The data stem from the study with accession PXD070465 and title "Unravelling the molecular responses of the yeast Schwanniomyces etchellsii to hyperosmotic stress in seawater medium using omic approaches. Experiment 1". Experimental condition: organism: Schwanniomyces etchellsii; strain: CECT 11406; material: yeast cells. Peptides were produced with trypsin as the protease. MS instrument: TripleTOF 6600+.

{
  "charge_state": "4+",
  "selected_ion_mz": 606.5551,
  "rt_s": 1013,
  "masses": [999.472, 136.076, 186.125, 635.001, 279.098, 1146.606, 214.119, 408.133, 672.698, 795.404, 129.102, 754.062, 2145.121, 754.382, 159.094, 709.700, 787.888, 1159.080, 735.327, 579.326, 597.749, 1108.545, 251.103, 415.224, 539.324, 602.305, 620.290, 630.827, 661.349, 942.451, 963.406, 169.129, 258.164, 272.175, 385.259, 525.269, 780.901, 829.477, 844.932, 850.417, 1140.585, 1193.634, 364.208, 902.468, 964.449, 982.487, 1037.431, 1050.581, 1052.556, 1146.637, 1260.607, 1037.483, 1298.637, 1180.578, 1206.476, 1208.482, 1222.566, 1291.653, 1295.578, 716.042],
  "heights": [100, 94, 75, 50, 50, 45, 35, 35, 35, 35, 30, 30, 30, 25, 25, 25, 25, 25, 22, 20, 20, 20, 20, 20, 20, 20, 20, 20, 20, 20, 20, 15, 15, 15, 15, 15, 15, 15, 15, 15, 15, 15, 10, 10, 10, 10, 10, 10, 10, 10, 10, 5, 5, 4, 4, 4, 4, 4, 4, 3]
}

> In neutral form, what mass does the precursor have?
Applying (m/z − 1.00728) × 4 yields 2422.191 Da.

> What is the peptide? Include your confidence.
YDEIVDKQTANPGYHLFEKR
Conf.: 0.99

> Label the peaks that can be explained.
136.08 immonium Y
251.10 a2
279.10 b2
408.13 b3
415.22 y3-NH3
579.33 y4
602.31 prec-NH3^4
620.29 b5
630.83 y10^2
635.00 y16^3
672.70 y17^3
735.33 b6
754.06 y19^3
780.90 y13^2
829.48 y6
844.93 y14^2
902.47 y15^2
1146.61 y9
2145.12 y18

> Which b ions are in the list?
b2, b3, b5 and b6.

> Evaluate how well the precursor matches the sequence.
The computed m/z is 606.5552; the error is therefore -0.2 ppm.